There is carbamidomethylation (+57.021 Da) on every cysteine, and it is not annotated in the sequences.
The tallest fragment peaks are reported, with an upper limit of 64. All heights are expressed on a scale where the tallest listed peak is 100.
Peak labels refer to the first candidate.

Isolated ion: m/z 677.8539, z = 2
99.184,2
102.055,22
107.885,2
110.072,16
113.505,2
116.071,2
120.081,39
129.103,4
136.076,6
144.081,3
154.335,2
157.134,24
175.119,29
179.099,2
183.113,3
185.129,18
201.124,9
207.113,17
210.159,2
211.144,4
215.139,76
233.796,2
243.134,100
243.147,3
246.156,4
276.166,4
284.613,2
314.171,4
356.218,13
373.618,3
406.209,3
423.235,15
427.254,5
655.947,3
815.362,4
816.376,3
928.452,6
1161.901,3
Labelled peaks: 175.119 y1, 276.166 y2, 423.235 y3, 815.362 y6, 928.452 y7, 243.134 b2, 356.218 b3, 427.254 b4, 406.209 y3-NH3, 215.139 a2, 157.134 int LA-CO, 185.129 int LA, 314.171 int ELA, 102.055 Imm-E, 120.081 Imm-F, 136.076 Imm-Y
Top hit: LELAINYDFTR
Match probability: 99%
Calculated monoisotopic mass: 1353.6929 Da; Intensity explained: 79%; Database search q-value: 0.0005; Precursor neutral mass: 1353.693 Da; Residues the ladder does not order: L1-E2, N6-D8

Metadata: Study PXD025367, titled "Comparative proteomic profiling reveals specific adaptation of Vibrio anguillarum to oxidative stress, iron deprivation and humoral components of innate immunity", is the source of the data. Experimental condition: organism: Vibrio anguillarum. The digestion used trypsin. Fragmentation was carried out by HCD, with Q Exactive as the instrument.